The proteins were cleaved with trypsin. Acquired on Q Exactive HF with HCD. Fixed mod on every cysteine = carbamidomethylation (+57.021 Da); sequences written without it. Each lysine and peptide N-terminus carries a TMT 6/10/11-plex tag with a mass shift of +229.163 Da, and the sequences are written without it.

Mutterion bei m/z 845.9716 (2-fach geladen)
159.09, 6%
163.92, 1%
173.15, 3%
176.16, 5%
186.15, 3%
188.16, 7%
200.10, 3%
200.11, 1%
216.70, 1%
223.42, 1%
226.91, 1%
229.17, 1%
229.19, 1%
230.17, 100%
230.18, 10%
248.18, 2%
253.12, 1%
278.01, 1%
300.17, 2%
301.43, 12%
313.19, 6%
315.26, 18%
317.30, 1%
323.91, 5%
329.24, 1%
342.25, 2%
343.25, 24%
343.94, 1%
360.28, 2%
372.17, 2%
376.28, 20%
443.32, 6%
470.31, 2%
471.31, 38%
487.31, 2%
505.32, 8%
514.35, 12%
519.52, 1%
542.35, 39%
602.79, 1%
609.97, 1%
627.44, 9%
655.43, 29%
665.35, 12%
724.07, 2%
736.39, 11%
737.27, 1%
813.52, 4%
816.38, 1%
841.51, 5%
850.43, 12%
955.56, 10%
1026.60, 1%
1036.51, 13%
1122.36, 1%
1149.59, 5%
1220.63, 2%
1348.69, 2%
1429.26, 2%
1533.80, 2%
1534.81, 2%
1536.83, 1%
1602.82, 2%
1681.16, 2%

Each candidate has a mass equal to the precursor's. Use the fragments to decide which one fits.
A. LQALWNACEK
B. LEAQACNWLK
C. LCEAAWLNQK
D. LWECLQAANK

The answer is A. Tally of matched b and y ions: 16 for A, 3 for B, 3 for C and 3 for D.

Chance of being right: 0.99
Marked peaks:
159.09,imm W
200.10,internal QA
230.17,tag ion
300.17,internal LW
313.19,internal QAL
315.26,a1
343.25,b1
372.17,internal WNA
376.28,y1
443.32,a2
471.31,b2
487.31,y2-H2O
505.32,y2
514.35,a3
542.35,b3
627.44,a4
655.43,b4
665.35,y3
736.39,y4
813.52,a5
841.51,b5
850.43,y5
955.56,b6
1026.60,b7
1036.51,y6
1149.59,y7
1220.63,y8
1348.69,y9